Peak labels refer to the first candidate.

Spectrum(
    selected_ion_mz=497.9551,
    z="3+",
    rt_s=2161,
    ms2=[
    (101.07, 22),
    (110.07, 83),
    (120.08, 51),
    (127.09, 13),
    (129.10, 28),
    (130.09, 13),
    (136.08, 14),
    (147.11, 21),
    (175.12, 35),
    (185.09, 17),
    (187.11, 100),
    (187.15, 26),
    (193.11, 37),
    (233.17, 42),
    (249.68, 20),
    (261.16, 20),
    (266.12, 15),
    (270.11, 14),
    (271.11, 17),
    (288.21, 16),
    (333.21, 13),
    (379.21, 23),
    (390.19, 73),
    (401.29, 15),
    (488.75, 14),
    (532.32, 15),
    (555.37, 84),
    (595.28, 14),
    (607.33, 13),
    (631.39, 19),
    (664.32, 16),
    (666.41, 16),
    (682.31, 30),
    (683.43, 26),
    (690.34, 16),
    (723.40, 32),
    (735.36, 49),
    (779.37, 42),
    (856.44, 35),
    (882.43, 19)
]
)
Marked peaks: 175.12 y(1) +R; 288.21 y(2) +L; 401.29 y(3) +L; 249.68 y(4)^2 +P; 555.37 y(5) +G; 683.43 y(6) +Q; 379.21 b(3) +IQH; 607.33 b(5) +VE; 666.41 y(6)-NH3; 101.07 imm(Q); 110.07 imm(H)
Ranking: {"IQHVETTQGPLLR": "high"}
Elemental formula: C65H110N20O20; Monoisotopic mass: 1490.8205 Da; Mass error: +15.4 ppm; Backbone bonds with an ion: 8 of 12; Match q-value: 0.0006; Observed mass: 1490.843 Da

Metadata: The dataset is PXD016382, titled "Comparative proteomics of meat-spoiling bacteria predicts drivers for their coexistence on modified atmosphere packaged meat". The sample: material: bacterial cells; medium: meat simulation medium; time: exponential growth phase. The enzyme used for digestion was trypsin. Measured on Q Exactive HF-X (HCD).